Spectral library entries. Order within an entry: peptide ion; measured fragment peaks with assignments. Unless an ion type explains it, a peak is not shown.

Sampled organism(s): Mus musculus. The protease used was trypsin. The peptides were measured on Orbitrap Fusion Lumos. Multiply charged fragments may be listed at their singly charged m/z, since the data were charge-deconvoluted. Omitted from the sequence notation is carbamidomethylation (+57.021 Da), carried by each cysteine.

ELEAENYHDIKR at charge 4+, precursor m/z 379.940
110.071 : 7.8 imm. H; 136.076 : 13.9 imm. Y
173.092 : 12.6 int(EA-CO); 175.119 : 32.3 y1
183.076 : 16.1 int(EA-H2O); 201.087 : 8.4 int(EA)
208.653 : 59.6 y3++; 215.139 : 20.3 a2
225.123 : 13.3 b2-H2O; 242.186 : 4.3 int(IK)
243.133 : 6.6 b2; 253.093 : 4.8 int(HD)
301.128 : 6.0 int(YH); 303.214 : 26.0 y2
354.165 : 5.4 b3-H2O; 416.297 : 9.3 y3
531.324 : 26.9 y4; 668.384 : 65.5 y5
831.445 : 42.8 y6; 928.464 : 26.0 y7-NH3
945.490 : 80.4 y7; 1056.518 : 100.0 y8-H2O
1074.533 : 40.6 y8; 1145.571 : 24.8 y9
1256.601 : 33.0 y10-H2O
Confidence: 0.99

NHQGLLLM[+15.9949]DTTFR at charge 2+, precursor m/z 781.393
235.082 : 3.4 b2-NH3; 252.108 : 19.6 b2
380.166 : 6.9 b3; 524.282 : 2.6 y4
663.355 : 3.8 b6; 899.427 : 5.8 y7
948.514 : 3.3 y8-CH4SO; 1012.509 : 6.1 y8
1118.615 : 7.5 y10-CH4SO; 1182.617 : 22.8 y10
1246.672 : 8.0 y11-CH4SO; 1310.673 : 18.7 y11
1447.734 : 10.5 y12; 1561.770 : 100.0 prec
Confidence: 0.99

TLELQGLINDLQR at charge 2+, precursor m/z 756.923
175.118 : 3.9 y1; 187.144 : 23.3 a2
215.139 : 24.5 b2; 242.150 : 3.1 int(LQ)
243.133 : 3.8 int(LE); 344.180 : 34.3 b3
371.193 : 1.8 int(ELQ); 416.261 : 4.7 y3
457.265 : 7.8 b4; 519.786 : 1.9 y9-H2O++
528.792 : 5.2 y9++; 531.288 : 1.9 y4
642.349 : 1.4 b6; 645.328 : 29.5 y5
747.917 : 3.2 prec-H2O++; 871.499 : 12.7 y7
928.519 : 100.0 y8; 1039.558 : 9.5 y9-NH3
1056.576 : 55.3 y9; 1169.661 : 30.6 y10
1298.698 : 24.6 y11
Confidence: 0.99